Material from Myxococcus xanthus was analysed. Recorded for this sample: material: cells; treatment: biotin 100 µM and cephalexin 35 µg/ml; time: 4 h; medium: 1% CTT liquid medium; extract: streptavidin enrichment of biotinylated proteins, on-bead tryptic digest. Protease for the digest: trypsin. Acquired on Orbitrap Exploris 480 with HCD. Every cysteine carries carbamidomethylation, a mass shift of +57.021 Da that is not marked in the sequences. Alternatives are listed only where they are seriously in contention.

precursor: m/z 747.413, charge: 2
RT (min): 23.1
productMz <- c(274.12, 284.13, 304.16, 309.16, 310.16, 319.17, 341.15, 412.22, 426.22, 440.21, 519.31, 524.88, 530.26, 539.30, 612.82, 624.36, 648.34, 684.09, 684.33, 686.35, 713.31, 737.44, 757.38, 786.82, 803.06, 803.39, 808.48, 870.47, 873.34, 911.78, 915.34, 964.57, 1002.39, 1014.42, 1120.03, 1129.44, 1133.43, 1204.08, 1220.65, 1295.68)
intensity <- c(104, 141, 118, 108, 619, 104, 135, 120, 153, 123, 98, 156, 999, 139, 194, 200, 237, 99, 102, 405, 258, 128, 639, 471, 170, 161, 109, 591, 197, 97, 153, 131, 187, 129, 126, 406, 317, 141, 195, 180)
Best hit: VVAK[Biotin]LAGVPEER (prob. 0.90)
Elemental formula: C66H112N18O19S
Intensity explained: 46%
Backbone bonds with an ion: 7 of 11
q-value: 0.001
Order taken from the database: G7-V8, P9-E10, E11-R12
Ion assignments: 304.16: y(2), 426.22: int(AK[Biotin]), 530.26: y(4), 539.30: int(AK[Biotin]L), 612.82: y(9) 2+, 624.36: b(4), 648.34: y(10) 2+, 686.35: y(6), 737.44: b(5), 757.38: y(7), 808.48: b(6), 870.47: y(8), 964.57: b(8), 1295.68: y(10)